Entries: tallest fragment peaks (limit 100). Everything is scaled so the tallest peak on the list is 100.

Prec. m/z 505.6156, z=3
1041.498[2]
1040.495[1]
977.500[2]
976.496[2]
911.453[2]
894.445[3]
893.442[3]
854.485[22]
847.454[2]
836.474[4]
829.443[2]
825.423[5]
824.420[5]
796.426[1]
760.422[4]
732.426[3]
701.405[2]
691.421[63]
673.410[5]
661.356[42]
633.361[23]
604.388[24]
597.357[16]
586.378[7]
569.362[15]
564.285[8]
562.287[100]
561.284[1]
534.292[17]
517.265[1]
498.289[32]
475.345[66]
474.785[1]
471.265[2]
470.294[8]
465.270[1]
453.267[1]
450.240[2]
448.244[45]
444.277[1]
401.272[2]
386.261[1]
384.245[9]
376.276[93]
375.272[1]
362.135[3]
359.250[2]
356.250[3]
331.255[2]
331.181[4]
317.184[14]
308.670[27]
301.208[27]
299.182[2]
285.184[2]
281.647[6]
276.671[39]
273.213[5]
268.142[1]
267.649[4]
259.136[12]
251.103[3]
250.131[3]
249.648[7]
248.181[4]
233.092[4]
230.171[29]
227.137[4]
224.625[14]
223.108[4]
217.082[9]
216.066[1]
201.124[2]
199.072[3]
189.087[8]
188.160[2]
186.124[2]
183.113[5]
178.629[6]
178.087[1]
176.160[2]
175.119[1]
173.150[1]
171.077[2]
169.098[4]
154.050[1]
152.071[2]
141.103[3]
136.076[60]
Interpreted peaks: 136.08 (imm. Y); 189.09 (int(SE-CO)); 199.07 (int(SE-H2O)); 217.08 (int(SE)); 223.11 (int(YS-CO)); 230.17 (tag ion); 233.09 (int(YS-H2O)); 251.10 (int(YS)); 273.21 (a1); 301.21 (b1); 359.25 (y1-NH3); 376.28 (y1); 384.25 (b2-CH4SO); 448.24 (b2); 475.35 (y2); 498.29 (b3-CH4SO); 562.29 (b3); 586.38 (y3-H2O); 597.36 (b4-CH4SO); 604.39 (y3); 633.36 (a4); 661.36 (b4); 673.41 (y4-H2O); 691.42 (y4); 760.42 (b5-CH4SO); 796.43 (a5); 824.42 (b5); 825.42 (b5 13C); 836.47 (y5-H2O); 847.45 (b6-CH4SO); 854.49 (y5); 893.44 (b6-H2O); 894.45 (b6-H2O 13C); 911.45 (b6); 976.50 (b7-CH4SO); 977.50 (b7-CH4SO 13C); 1040.50 (b7)
Top candidate: (tmt)-AM(ox)NVYSEVK(tmt) - 99%
Mods: a TMT 6/10/11-plex tag on the N-terminus, oxidation on M2 and a TMT 6/10/11-plex tag on K9
Molecular formula: C61[13C]8H113N13[15N]2O20S
Calculated monoisotopic mass: 1513.8216 Da
Explained intensity: 74%
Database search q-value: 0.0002
Residues the ladder does not order: none

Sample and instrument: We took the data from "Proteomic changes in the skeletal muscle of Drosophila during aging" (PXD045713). Taxon: Drosophila melanogaster. Conditions of this sample: run type: fraction series; strain: w1118; material: thorax (skeletal muscle), male; mixed conditions: age 1 week and 8 weeks; fraction: 15. Peptides were produced with trypsin as the protease. Fragmentation: HCD; instrument: Orbitrap Fusion.